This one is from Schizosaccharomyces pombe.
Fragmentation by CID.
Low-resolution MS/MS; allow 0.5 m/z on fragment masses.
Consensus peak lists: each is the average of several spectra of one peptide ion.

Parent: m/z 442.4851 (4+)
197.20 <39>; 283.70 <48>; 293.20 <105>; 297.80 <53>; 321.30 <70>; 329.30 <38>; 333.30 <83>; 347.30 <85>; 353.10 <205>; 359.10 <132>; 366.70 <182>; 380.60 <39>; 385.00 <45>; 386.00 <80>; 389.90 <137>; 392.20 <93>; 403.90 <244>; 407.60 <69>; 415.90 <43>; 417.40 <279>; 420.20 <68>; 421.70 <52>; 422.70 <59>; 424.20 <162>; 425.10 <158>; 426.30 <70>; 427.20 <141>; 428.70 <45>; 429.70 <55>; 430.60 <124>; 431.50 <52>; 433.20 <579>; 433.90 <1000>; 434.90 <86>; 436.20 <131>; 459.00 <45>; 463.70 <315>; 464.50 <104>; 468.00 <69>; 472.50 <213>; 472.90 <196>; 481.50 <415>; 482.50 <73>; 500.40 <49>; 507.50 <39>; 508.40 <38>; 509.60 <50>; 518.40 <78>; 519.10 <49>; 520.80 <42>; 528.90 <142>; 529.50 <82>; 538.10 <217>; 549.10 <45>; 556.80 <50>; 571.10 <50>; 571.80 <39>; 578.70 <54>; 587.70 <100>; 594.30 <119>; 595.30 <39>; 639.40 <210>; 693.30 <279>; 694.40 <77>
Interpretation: DDHIIVIQTGSLYHR (good)
Bonds covered: 5 of 14; Protein's organism: Schizosaccharomyces pombe; Order not shown by the fragments: D1-I5, G10-R15
Peak labels: 366.70 -> y6^2+; 417.40 -> y7^2+; 481.50 -> y8^2+; 359.10 -> y9^3+; 587.70 -> y10^2+; 392.20 -> y10^3+; 594.30 -> b5; 693.30 -> b6; 347.30 -> b6^2+; 403.90 -> b7^2+; 538.10 -> y9^2+ or b10-H2O^2+; 595.30 -> b5 iso1; 694.40 -> b6 iso1